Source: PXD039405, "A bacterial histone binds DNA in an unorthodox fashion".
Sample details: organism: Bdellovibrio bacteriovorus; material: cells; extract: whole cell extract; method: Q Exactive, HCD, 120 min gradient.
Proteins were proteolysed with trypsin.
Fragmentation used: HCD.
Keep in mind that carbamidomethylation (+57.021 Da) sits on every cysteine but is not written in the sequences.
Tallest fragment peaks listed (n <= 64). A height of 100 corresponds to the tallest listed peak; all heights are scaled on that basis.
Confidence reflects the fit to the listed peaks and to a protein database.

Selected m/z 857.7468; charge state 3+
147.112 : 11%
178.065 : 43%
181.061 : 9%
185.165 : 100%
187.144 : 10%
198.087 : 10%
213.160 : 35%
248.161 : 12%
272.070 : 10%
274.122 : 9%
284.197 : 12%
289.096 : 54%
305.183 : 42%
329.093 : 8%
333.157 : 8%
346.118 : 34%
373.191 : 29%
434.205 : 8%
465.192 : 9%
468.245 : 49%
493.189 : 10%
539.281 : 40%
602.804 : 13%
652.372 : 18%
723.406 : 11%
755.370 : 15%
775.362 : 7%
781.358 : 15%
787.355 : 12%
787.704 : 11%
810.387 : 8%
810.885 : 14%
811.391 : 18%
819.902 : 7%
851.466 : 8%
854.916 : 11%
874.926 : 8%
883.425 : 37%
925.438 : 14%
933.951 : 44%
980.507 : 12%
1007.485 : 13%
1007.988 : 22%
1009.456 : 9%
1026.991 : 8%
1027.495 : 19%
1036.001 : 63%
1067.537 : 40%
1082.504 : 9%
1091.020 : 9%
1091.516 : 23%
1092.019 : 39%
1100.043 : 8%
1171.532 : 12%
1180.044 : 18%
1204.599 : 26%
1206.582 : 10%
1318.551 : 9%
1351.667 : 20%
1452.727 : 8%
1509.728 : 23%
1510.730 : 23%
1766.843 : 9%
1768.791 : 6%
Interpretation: VICQGFTGAQGTFHSEQALAYGTK (0.70) / VICQGFTGAQGTFHSEQAIAYGTK (0.25)
The sequence fits with Ile and with Leu.
Precursor neutral mass: 2570.219 Da
Fragment annotation (best match): 185.165 is a2, 1036.001 is y20 2+, 289.096 is internal CQ, 468.245 is y4, 933.951 is y18 2+, 305.183 is y3, 539.281 is y5, 1067.537 is y10, 1092.019 is y21-NH3 2+ isotope, 883.425 is y17 2+, 213.160 is b2, 346.118 is internal CQG, 373.191 is b3, 1204.599 is y11, 1510.730 is y14 isotope, 1509.728 is y14, 1091.516 is y21-NH3 2+, 1007.988 is b19-H2O 2+, 1351.667 is y12, 1027.495 is y20-NH3 2+, 1180.044 is y22 2+, 652.372 is y6, 811.391 is y15-NH3 2+ isotope, 755.370 is y14 2+, 925.438 is y18-NH3 2+, 810.885 is y15-NH3 2+, 1007.485 is y19 2+, 602.804 is y11 2+, 787.355 is b15-H2O 2+, 1171.532 is y22-NH3 2+, 980.507 is y9, 248.161 is y2, 854.916 is y16 2+, 147.112 is y1, 723.406 is y7, 493.189 is internal CQGF, 274.122 is internal IC, 1091.020 is y21-H2O 2+, 434.205 is internal QGFT, 851.466 is y8, 874.926 is y17-NH3 2+, 1452.727 is y13, 333.157 is internal QGF, 1100.043 is y21 2+, 1026.991 is y20-H2O 2+, 810.387 is y15-H2O 2+